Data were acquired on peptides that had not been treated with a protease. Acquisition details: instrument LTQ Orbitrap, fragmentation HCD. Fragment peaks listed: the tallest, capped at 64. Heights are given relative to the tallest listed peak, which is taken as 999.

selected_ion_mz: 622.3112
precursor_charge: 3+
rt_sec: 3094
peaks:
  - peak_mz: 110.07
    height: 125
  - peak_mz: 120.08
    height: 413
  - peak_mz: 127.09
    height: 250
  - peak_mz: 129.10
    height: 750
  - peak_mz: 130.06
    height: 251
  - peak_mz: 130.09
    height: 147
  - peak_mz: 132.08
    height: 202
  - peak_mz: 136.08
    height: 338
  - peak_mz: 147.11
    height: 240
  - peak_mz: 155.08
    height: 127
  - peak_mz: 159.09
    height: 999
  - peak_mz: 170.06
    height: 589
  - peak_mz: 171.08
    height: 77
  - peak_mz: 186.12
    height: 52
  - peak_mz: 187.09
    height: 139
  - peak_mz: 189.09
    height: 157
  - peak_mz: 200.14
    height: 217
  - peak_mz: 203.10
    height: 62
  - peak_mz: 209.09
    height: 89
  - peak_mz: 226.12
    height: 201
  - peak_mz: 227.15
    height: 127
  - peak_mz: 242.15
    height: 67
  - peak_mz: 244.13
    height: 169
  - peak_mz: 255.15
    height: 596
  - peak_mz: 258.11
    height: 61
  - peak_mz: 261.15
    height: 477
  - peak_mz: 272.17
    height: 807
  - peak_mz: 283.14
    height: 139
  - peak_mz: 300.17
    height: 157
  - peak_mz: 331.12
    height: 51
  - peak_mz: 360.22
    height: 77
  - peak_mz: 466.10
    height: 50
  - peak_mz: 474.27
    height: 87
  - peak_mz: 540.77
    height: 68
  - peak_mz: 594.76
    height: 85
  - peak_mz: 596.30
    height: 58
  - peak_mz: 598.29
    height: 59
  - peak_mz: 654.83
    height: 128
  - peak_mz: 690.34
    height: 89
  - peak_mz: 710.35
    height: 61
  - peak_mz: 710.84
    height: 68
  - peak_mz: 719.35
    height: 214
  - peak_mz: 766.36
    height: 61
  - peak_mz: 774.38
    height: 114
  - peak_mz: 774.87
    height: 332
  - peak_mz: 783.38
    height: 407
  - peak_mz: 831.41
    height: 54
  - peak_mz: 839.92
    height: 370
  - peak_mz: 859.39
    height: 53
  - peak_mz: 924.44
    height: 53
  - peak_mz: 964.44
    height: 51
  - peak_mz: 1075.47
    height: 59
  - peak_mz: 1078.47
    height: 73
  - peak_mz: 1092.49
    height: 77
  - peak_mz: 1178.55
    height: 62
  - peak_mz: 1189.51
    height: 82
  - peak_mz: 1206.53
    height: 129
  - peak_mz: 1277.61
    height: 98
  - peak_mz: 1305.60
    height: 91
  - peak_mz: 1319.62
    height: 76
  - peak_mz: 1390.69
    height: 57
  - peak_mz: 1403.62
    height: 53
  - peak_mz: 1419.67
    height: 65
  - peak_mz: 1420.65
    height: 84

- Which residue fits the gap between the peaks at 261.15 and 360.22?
  Gap of 99.07 observed, consistent with residue mass 99.07 for valine (V).

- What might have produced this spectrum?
  WLQEIDRYASENVNK (prob. 99%)

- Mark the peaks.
  159.09 -> immonium W, 272.17 -> a2+, 129.10 -> y1-H2O+, 261.15 -> y2+, 783.38 -> y13++, 839.92 -> y14++, 136.08 -> immonium Y, 774.87 -> y13-NH3++, 147.11 -> y1+, 719.35 -> y12++, 244.13 -> y2-NH3+, 300.17 -> b2+, 130.09 -> y1-NH3+, 654.83 -> y11++, 774.38 -> y13-H2O++, 690.34 -> y6+, 474.27 -> y4+, 360.22 -> y3+, 710.84 -> y12-H2O++ isotope, 540.77 -> y9++, 242.15 -> internal-LQ, 1419.67 -> y12-H2O+, 1178.55 -> y10-NH3+, 258.11 -> internal-QE, 710.35 -> y12-H2O++, 598.29 -> y10++, 831.41 -> y14-NH3++, 924.44 -> y8+, 331.12 -> internal-SEN

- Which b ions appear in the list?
  b2.

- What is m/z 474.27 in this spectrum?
  The peak at m/z 474.27 is the ion y4+, which here means the last 4 residues (NVNK), charge 1+.

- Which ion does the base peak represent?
  The peak at m/z 159.09 is the ion immonium W, which here means the immonium ion of tryptophan.